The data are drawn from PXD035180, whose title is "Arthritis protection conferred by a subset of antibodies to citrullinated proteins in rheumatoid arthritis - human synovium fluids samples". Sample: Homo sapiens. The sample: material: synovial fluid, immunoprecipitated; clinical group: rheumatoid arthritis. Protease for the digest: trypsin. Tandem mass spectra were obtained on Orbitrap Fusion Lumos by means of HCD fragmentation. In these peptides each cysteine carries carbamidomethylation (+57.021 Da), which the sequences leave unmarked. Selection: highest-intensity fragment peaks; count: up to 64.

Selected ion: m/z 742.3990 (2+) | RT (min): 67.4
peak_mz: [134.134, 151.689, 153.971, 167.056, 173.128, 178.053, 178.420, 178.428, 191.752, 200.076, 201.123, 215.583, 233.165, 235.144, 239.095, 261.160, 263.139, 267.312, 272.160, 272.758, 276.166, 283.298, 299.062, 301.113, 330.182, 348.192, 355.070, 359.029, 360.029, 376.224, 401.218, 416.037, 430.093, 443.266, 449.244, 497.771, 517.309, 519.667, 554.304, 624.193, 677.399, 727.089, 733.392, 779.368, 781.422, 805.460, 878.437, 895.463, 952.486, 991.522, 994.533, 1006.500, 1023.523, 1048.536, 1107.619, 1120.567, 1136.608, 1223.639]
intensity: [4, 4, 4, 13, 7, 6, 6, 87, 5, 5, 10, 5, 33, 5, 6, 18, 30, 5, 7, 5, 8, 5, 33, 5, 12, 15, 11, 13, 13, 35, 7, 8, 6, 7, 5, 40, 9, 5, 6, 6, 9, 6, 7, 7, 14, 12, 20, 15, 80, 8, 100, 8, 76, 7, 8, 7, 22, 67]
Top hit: FLSLAGNTYQLTR (confidence 0.99)
Modified residues: none | Formula: C67H106N18O20 | Calculated mass: 1482.7831 Da | Intensity explained: 44% | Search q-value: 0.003 | Source protein: Apolipoprotein L1 (APOL1, O14791) | Position in protein: 265-277 | Organism: Homo sapiens | Specificity: one end was not made by the enzyme | Residues whose order the peaks leave open: F1-L2, T8-Y9, Q10-L11, T12-R13
Identified fragments:
int. LS-28	173.128
int. LS	201.123
a2	233.165
b2	261.160
int. SLA	272.160
y2	276.166
b3-18	330.182
b3	348.192
b4-18	443.266
y4	517.309
p-18^2	733.392
y6	781.422
y7-17	878.437
y7	895.463
y8	952.486
y9-17	1006.500
y9	1023.523
y10	1136.608
y11	1223.639